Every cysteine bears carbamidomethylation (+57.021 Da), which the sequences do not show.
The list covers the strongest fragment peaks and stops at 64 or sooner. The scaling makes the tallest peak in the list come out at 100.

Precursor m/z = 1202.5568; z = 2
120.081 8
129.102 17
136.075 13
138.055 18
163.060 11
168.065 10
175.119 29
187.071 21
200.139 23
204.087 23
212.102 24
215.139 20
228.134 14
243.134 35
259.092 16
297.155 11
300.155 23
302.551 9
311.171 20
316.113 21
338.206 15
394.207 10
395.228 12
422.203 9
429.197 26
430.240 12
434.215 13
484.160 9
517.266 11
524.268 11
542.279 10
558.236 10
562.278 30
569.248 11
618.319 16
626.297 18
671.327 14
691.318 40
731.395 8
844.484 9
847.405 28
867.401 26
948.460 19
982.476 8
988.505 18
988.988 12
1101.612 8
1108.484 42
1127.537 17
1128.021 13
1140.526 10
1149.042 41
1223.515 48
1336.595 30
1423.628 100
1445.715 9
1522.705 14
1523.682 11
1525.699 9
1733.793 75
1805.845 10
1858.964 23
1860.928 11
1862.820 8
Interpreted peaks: 175.12 [y1] | 215.14 [a2] | 243.13 [b2] | 300.16 [int LGE] | 338.21 [b3-H2O] | 395.23 [b4-H2O] | 434.22 [y3] | 524.27 [b5-H2O] | 542.28 [b5] | 562.28 [y4] | 691.32 [y5] | 847.41 [y7] | 948.46 [y8] | 1108.48 [y9] | 1223.52 [y10] | 1336.60 [y11] | 1423.63 [y12] | 1862.82 [y16]
Top hit: Q[Deamidated]LLGEDPNISLDCTGVEQCVR [firm, 99%]
Molecular formula: C98H162N28O38S2
Error: -2.3 ppm
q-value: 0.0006
From protein: Sorbitol dehydrogenase (GEV33_008925, A0A8J6HGB5)
Protein's organism: Tenebrio molitor
Observed mass: 2403.099 Da

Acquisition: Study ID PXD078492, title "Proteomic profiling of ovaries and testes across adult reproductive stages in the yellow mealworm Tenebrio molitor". Organism(s): Tenebrio molitor. Conditions of this sample: material: ovary; time: 1 days post-eclosion. Protease: trypsin. Instrument used: Q Exactive HF. Fragmentation used: HCD.